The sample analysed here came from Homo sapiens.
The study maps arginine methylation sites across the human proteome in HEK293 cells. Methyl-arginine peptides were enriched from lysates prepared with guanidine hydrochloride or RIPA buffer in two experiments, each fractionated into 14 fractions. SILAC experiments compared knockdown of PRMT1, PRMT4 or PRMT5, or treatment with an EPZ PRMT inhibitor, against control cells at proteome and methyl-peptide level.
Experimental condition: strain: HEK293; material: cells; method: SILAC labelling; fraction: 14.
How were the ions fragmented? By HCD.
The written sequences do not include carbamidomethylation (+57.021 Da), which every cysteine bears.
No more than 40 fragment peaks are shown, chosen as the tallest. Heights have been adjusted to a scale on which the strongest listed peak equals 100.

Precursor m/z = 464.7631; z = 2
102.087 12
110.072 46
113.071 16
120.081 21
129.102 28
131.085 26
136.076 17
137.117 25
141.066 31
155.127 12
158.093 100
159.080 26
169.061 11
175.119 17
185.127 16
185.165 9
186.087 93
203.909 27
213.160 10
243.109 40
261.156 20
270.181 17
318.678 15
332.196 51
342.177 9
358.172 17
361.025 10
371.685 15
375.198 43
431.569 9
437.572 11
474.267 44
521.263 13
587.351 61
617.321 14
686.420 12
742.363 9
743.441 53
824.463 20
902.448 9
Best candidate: NAGVIVNNK
Certainty: very high
Modifications: none
Molecular formula: C39H69N13O13
Calculated monoisotopic mass: 927.5138 Da
Matched intensity: 55%
Cleavages seen: 6 of 8
Organism: Homo sapiens
Order not fixed by the main ion series: N1-A2, N8-K9
Peak assignments:
158.093 → a2
186.087 → b2
587.351 → y5
743.441 → y7
474.267 → y4
375.198 → y3
243.109 → b3
129.102 → y1-H2O
261.156 → y2
358.172 → y3-NH3
270.181 → internal GVI
686.420 → y6
169.061 → b2-NH3
213.160 → internal VI
342.177 → b4
185.165 → internal VI-CO